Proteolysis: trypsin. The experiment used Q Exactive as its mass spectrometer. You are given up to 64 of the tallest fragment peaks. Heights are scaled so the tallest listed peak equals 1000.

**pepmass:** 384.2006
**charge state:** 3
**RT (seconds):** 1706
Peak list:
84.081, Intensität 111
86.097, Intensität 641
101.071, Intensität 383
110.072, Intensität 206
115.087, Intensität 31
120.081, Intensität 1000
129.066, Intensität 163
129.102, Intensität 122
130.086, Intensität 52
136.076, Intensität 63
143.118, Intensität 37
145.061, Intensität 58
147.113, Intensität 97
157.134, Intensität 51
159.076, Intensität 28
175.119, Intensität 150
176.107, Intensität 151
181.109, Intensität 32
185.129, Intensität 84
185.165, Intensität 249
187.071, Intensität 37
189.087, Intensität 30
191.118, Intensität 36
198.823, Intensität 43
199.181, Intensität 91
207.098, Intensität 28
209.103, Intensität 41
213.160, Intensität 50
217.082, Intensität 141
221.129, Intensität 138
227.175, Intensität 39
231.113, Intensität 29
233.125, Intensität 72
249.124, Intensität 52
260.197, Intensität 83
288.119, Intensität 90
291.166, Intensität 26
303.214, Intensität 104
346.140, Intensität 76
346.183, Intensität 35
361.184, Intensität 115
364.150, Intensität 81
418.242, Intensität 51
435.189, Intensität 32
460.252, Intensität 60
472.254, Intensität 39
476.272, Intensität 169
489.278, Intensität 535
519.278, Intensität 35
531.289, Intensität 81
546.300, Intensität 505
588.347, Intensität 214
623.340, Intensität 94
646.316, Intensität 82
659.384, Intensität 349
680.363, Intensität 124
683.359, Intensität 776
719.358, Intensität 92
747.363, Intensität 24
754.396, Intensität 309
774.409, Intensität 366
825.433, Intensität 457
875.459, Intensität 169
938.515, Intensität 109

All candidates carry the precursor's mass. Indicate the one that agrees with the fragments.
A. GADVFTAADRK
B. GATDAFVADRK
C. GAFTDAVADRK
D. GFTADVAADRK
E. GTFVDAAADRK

C, GAFTDAVADRK. Match counts for b and y ions: 5 for A, 6 for B, 9 for C, 6 for D and 5 for E.

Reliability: secure, 99%
Fragment matches: 147.11 y1, 303.21 y2, 418.24 y3, 489.28 y4, 588.35 y5, 659.38 y6, 774.41 y7, 875.46 y8, 129.07 b2, 129.10 y1-H2O, 130.09 y1-NH3, 472.25 y4-NH3, 101.07 a2, 288.12 int TDA, 346.14 int FTD-H2O, 364.15 int FTD, 435.19 int AFTD, 84.08 immonium K-NH3, 120.08 immonium F
Another precursor seems to contribute: VLIAAHGNSLR, charge 3, m/z 384.23; its peaks: 175.12 y1, 213.16 b2, 546.30 y5, 683.36 y6, 754.40 y7, 825.43 y8, 938.52 y9